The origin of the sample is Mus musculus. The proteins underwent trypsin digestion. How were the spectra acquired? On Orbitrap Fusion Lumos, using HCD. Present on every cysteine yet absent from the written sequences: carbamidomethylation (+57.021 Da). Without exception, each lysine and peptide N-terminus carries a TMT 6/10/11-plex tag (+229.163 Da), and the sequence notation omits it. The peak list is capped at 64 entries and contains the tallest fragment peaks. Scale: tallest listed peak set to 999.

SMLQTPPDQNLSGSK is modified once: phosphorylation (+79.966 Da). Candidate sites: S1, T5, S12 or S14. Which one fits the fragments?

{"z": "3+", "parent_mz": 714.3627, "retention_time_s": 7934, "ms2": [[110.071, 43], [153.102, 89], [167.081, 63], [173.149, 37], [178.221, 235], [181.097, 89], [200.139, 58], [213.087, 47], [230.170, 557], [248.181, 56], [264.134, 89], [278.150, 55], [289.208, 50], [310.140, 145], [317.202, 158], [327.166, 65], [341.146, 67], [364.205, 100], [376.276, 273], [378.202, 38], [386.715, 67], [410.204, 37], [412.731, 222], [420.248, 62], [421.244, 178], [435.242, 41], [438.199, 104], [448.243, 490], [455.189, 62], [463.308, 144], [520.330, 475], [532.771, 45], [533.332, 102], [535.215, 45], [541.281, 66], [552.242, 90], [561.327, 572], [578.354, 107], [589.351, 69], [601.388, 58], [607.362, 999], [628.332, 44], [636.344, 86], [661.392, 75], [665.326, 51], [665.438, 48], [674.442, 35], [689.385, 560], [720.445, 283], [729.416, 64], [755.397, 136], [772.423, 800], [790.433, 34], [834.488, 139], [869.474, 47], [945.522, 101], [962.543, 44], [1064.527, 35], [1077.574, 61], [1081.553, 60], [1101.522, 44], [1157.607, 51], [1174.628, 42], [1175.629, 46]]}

A fit to b2 at 448.243, b3 at 561.327 and b4 at 689.385 is obtained with T5 and not with S1. The signal assigned to y4 at 607.362, y5 at 720.445 and y6 at 834.488 is compatible with T5 and not with S12. For y3 at 520.330, y4 at 607.362 and y5 at 720.445, T5 gives a match and placement on S14 gives none. The modified site is T5, giving SMLQT(ph)PPDQNLSGSK.

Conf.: secure, 99%
Assigned peaks: [(376.276, "y1"), (463.308, "y2"), (520.330, "y3"), (607.362, "y4"), (720.445, "y5"), (834.488, "y6"), (962.543, "y7"), (1077.574, "y8"), (1174.628, "y9"), (636.344, "y10++"), (317.202, "b1"), (448.243, "b2"), (561.327, "b3"), (689.385, "b4"), (589.351, "y4-H2O"), (945.522, "y7-NH3"), (1157.607, "y9-NH3"), (772.423, "b5-H3PO4"), (869.474, "b6-H3PO4"), (1081.553, "b8-H3PO4"), (289.208, "a1"), (420.248, "a2"), (533.332, "a3"), (661.392, "a4"), (213.087, "PD internal"), (310.140, "PPD internal"), (341.146, "PDQ internal"), (438.199, "PPDQ internal"), (455.189, "PDQN internal"), (552.242, "PPDQN internal"), (665.326, "PPDQNL internal"), (230.170, "intact tag"), (1175.629, "y9 isotope")]